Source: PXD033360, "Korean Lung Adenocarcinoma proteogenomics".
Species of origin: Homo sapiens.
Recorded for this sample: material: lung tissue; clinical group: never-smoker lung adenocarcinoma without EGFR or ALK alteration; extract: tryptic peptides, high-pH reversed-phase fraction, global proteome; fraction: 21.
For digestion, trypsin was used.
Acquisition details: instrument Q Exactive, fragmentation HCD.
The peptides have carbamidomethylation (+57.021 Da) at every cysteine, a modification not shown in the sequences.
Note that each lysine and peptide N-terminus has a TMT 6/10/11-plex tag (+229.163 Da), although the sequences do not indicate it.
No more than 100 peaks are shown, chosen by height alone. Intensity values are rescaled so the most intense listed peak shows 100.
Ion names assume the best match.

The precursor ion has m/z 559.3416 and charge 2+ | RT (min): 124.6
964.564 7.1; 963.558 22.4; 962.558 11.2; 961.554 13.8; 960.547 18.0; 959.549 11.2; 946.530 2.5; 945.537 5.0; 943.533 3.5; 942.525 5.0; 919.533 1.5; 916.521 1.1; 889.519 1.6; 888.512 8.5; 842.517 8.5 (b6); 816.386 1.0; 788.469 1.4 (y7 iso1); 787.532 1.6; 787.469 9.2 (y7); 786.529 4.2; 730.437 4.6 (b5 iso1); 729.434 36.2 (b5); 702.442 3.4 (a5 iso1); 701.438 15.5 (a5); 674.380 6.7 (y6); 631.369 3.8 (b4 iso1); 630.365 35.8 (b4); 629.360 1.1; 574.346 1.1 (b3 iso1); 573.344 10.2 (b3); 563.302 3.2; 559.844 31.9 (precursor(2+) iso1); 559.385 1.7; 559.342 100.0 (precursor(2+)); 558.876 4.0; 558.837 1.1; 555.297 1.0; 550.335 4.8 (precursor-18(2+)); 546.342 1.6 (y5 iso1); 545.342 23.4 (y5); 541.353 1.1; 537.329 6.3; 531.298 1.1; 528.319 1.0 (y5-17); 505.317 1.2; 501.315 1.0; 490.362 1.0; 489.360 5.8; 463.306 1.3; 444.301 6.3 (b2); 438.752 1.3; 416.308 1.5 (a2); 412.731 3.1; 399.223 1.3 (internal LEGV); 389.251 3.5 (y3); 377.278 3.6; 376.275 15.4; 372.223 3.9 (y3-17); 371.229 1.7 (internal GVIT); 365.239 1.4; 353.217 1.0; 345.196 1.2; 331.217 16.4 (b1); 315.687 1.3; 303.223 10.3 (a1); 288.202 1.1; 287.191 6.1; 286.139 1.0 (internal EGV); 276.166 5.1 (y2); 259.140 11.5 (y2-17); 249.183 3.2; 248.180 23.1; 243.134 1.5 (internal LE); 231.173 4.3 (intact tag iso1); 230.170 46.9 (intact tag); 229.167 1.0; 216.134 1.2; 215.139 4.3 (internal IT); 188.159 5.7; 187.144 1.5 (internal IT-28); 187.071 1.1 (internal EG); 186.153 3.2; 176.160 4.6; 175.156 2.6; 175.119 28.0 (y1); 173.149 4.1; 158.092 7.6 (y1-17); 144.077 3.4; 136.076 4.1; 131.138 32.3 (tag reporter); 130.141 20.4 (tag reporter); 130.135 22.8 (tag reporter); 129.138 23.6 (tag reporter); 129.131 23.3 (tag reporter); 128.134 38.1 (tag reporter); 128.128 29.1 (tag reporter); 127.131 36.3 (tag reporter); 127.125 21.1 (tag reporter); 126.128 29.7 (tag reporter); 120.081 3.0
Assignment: TLEGVITR 99%
Molecular formula: C46[13C]4H89N12[15N]O15 | Calculated mass: 1116.6706 Da | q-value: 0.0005 | Protein: DNA repair protein RAD50 (RAD50, Q92878) | Residues: 113-120 | Order taken from the database: none